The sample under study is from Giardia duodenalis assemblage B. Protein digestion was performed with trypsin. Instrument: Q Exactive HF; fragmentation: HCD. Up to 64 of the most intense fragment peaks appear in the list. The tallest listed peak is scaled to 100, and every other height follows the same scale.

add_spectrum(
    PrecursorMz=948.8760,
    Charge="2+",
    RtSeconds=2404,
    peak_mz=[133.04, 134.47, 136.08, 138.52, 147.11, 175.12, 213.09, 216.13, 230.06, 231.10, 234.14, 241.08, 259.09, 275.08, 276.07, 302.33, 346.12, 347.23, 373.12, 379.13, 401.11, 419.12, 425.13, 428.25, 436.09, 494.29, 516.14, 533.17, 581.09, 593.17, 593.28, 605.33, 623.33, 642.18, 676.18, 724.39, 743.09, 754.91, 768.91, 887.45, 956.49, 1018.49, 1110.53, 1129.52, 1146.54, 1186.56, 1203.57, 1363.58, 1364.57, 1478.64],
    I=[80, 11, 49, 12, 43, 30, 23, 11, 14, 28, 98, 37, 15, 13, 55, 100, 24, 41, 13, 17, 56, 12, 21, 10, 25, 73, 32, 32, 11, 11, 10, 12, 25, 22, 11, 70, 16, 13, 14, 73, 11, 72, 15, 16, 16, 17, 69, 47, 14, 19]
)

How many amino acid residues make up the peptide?
Residue count: 15.

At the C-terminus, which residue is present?
It is lysine (K).

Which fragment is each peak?
y1 +K: 147.11
y2 +S: 234.14
y3 +L: 347.23
y4 +F: 494.29
y5 +E: 623.33
y6 +T: 724.39
y7 +Y: 887.45
y8 +M: 1018.49
y9 +Q: 1146.54
y10 +G: 1203.57
y11 +C(+57.02): 1363.58
y12 +D: 1478.64
b2 +EE: 259.09
b3 +C(+57.02): 419.12
y2-H2O: 216.13
y5-H2O: 605.33
y9-NH3: 1129.52
y10-NH3: 1186.56
y10-H2O++: 593.28
b2-H2O: 241.08
b3-H2O: 401.11
b4-H2O: 516.14
b5-H2O: 676.18
a2: 231.10
internal-C(+57.02)D: 276.07
internal-C(+57.02)GQ: 346.12
internal-C(+57.02)DC(+57.02): 436.09
immonium C(cam): 133.04
immonium Y: 136.08

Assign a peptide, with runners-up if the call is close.
EEC(+57.02)DC(+57.02)GQMYTEFLSK (confidence 0.99)

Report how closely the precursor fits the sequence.
Taking 948.8761 as the calculated m/z, the error equals -0.1 ppm.